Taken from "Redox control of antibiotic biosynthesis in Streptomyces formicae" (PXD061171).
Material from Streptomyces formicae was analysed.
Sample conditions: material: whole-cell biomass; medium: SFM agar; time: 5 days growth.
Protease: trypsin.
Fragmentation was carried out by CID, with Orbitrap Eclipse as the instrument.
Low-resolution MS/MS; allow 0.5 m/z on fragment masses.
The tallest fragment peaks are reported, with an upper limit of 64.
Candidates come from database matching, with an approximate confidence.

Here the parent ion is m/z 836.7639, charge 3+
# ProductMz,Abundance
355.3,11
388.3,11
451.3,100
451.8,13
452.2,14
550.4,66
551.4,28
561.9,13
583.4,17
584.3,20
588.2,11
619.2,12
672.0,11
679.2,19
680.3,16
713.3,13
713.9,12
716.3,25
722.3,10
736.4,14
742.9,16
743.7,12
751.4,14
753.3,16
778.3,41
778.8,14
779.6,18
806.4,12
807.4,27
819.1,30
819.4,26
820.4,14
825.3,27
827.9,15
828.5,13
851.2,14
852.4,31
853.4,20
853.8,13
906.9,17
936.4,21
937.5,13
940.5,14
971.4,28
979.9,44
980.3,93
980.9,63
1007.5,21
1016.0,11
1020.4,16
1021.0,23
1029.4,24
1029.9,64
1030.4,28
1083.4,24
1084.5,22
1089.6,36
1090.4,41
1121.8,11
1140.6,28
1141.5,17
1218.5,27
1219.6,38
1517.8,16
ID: [TMTpro]-DGFEVSGSGPYTAEQEVK[TMTpro] (confidence 99%)
Mods: a TMTpro tag on the N-terminus and a TMTpro tag on K18
Molecular formula: C98[13C]14H172N22[15N]4O38
Mass error: +0.9 ppm
Intensity explained: 41%
Cleavages seen: 10 of 17
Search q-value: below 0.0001
Source protein: Putative lipoprotein oligopeptide binding protein (KY5_1458c, A0A291Q4Q0)
Residues: 193-210
Observed mass: 2507.270 Da
Residues whose order the peaks leave open: D1-E4, S6-S8, Y11-T12, Q15-E16
Ions assigned: 451.3 y1 | 550.4 y2 | 807.4 y4 | 936.4 y5 | 1007.5 y6 | 713.3 y10^2 | 753.3 b4 | 852.4 b5 | 1083.4 b8 | 1140.6 b9 | 619.2 b10^2 | 751.4 b12^2 | 980.3 b16^2 | 1029.9 b17^2 | 561.9 b9-H2O^2 | 1020.4 b17-H2O^2 | 551.4 y2+i | 853.4 b5+i | 937.5 y5+i | 1141.5 b9+i